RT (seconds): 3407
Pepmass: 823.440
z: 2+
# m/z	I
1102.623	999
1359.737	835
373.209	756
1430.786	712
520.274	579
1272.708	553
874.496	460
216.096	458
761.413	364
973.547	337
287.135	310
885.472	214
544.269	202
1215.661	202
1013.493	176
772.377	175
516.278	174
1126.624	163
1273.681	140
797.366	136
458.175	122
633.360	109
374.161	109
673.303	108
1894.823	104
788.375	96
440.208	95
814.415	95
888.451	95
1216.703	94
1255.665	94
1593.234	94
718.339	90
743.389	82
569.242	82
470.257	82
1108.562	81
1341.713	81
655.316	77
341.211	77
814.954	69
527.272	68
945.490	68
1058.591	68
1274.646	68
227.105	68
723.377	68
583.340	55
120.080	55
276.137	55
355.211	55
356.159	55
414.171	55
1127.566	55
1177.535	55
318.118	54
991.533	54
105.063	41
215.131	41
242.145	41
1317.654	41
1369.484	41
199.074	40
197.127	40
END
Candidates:
1. SQASGIEVIQLFPEK: 99%
Mods: none
Intensity explained: 83%
Cleavages seen: 11 of 14
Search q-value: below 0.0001
Precursor neutral mass: 1644.865 Da
Stretches of unproven order: S1-Q2, P13-K15
Fragment annotation: 373.209 is y3; 520.274 is y4; 633.360 is y5; 761.413 is y6; 874.496 is y7; 973.547 is y8; 1102.623 is y9; 1215.661 is y10; 1272.708 is y11; 1359.737 is y12; 1430.786 is y13; 216.096 is b2; 287.135 is b3; 374.161 is b4; 544.269 is b6; 673.303 is b7; 772.377 is b8; 885.472 is b9; 1013.493 is b10; 1126.624 is b11; 1273.681 is b12; 355.211 is y3-H2O; 743.389 is y6-H2O; 1341.713 is y12-H2O; 199.074 is b2-NH3; 356.159 is b4-H2O; 414.171 is b5-NH3; 655.316 is b7-H2O; 1108.562 is b11-H2O; 1255.665 is b12-H2O; 516.278 is a6; 814.415 is precursor-H2O++; 814.954 is precursor-NH3++; 227.105 is internal-PE; 242.145 is internal-IQ; 341.211 is internal-VIQ; 470.257 is internal-EVIQ; 120.080 is immonium F

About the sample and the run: The proteins were cleaved with trypsin.